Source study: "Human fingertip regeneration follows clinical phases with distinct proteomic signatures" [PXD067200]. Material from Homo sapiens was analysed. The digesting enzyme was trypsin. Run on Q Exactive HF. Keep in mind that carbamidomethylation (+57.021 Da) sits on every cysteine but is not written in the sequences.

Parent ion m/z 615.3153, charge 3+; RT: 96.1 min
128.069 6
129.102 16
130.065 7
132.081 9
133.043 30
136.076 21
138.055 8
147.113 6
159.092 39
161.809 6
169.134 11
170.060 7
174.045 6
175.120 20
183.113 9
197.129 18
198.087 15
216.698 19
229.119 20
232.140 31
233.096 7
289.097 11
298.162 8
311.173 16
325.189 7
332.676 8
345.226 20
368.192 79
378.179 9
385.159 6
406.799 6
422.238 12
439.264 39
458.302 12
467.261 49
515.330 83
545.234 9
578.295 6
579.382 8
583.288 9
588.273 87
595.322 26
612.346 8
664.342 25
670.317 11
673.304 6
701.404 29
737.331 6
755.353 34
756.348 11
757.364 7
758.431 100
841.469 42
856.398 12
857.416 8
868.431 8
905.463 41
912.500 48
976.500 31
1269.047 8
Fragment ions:
133.043,immonium C(cam)
159.092,immonium W
169.134,a_2
175.120,y_1
197.129,b_2
232.140,y_2
289.097,int QC
311.173,b_3
345.226,y_3
368.192,b_4
439.264,a_5
458.302,y_4
467.261,b_5
515.330,y_5
578.295,b_6-NH3
595.322,b_6
701.404,y_6
737.331,b_7-H2O
755.353,b_7
758.431,y_7
841.469,y_8-CH4SO
868.431,b_8
905.463,y_8
912.500,y_9-CH4SO
976.500,y_9
Call: (+26.02)-LGNGVQCLAM(+15.99)GWGLLGR
Conf.: high
Modifications: an acetaldehyde adduct on the N-terminus and oxidation on M10 | Theoretical neutral mass: 1842.9233 Da | Mass error: +0.4 ppm | Explained intensity: 66% | Backbone bonds with an ion: 15 of 16 | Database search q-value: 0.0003 | Taxon: Homo sapiens | Precursor neutral mass: 1842.924 Da